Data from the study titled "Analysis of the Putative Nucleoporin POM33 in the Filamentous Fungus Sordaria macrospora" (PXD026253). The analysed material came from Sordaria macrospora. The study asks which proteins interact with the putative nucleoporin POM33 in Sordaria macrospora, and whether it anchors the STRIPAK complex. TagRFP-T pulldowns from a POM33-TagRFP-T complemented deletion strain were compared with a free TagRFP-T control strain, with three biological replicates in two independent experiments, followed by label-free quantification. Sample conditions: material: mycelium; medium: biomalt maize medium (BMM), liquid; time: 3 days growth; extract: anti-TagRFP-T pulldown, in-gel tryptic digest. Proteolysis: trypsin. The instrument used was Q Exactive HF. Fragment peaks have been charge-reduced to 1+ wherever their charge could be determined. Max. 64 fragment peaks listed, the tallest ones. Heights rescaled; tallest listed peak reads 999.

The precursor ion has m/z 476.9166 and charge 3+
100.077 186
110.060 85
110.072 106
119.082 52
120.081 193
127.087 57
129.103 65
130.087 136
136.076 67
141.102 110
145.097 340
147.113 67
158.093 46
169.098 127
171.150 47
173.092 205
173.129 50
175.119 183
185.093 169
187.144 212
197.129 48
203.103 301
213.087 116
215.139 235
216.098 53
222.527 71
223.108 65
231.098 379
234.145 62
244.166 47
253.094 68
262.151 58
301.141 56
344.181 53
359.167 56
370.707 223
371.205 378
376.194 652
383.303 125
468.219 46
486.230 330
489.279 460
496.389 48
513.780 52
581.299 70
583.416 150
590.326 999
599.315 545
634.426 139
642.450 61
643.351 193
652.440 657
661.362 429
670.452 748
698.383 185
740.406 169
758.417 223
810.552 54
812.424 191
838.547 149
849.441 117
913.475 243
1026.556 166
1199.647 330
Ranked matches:
- ATTELTNVLDHSK (confident)
Modified residues: none; Formula: C60H101N17O23; Monoisotopic mass: 1427.7256 Da; Protein match: 3-hydroxy-3-methylglutaryl coenzyme A reductase (SMACR_01392, A0A8S8ZVW0); Protein positions: 525-537; Precursor neutral mass: 1427.728 Da; Order not fixed by the main ion series: A1-T2, T3-E4
Assigned peaks: 147.113 y1 | 234.145 y2 | 371.205 y3 | 486.230 y4 | 599.315 y5 | 698.383 y6 | 812.424 y7 | 913.475 y8 | 1026.556 y9 | 513.780 y9++ | 173.092 b2 | 129.103 y1-H2O | 130.087 y1-NH3 | 468.219 y4-H2O | 581.299 y5-H2O | 145.097 a2 | 344.181 internal TEL | 110.072 imm. H